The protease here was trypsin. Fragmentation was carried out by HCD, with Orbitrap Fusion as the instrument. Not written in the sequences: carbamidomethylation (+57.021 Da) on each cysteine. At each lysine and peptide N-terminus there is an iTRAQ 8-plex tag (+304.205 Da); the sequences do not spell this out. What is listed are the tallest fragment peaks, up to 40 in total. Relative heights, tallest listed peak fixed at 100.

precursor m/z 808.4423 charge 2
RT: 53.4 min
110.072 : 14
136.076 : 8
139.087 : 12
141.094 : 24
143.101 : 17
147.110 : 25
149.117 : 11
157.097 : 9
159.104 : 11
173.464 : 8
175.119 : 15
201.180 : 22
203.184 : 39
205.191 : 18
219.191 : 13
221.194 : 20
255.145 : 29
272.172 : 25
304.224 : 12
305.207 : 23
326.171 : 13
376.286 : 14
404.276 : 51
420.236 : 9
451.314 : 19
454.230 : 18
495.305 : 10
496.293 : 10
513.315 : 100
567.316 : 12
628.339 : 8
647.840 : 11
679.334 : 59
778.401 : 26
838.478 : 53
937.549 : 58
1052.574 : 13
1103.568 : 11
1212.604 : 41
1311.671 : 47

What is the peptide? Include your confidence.
1. VCDVPLDQLPR 0.99

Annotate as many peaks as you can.
y1 at 175.12, y2 at 272.17, y4 at 513.32, y5 at 628.34, y7 at 838.48, y8 at 937.55, y9 at 1052.57, y10 at 1212.60, b1 at 404.28, b3 at 679.33, b4 at 778.40, b7 at 1103.57, y2-17 at 255.15, y4-18 at 495.31, y4-17 at 496.29, a1 at 376.29, int PLD at 326.17, int PLDQ at 454.23, int PLDQL at 567.32